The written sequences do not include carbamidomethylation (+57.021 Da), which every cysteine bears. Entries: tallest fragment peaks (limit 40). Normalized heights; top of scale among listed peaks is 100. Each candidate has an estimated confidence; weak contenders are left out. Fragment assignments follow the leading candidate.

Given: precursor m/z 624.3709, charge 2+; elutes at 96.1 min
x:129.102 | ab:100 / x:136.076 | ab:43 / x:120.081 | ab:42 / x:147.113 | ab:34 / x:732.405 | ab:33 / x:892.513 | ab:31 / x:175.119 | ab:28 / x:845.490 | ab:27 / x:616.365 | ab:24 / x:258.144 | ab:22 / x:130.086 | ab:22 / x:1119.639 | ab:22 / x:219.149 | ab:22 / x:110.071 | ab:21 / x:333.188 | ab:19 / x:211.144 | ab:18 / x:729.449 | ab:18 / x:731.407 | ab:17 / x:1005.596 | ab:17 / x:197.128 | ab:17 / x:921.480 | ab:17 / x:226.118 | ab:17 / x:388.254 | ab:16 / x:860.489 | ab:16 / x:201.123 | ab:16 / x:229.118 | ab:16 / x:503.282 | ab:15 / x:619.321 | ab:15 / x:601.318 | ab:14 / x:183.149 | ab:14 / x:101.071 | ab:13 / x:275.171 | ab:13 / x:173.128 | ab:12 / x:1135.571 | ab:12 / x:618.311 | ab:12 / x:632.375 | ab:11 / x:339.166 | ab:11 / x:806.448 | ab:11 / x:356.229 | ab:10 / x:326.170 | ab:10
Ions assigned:
* 147.11 = y1
* 275.17 = y2
* 388.25 = y3
* 503.28 = y4
* 616.37 = y5
* 729.45 = y6
* 892.51 = y7
* 1005.60 = y8
* 1119.64 = y9
* 356.23 = b3
* 632.38 = b5
* 860.49 = b7
* 129.10 = y1-H2O
* 130.09 = y1-NH3
* 258.14 = y2-NH3
* 226.12 = b2-NH3
* 101.07 = Q immonium
* 136.08 = Y immonium
Best candidate: KNIYIIDLQK
Confidence in the match: 99%
Other contenders: none
Chemical formula: C58H98N14O16 | Calculated mass: 1246.7285 Da | Error: -1.0 ppm | Explained intensity: 52% | Cleavages seen: 9 of 9 | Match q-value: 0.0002

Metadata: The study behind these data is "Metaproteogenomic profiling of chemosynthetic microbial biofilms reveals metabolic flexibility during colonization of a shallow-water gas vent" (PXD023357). Experimental condition: organism: microbial mat metagenome (Epsilon- and Gammaproteobacteria); material: filamentous microbial biofilm; setting: shallow-water marine gas vent, about 3 m depth; extract: total protein, Laemmli buffer and urea, in-gel trypsin digest; method: label-free nanoLC-MS/MS, C18, Q Exactive HF, data-dependent acquisition. Protease: trypsin.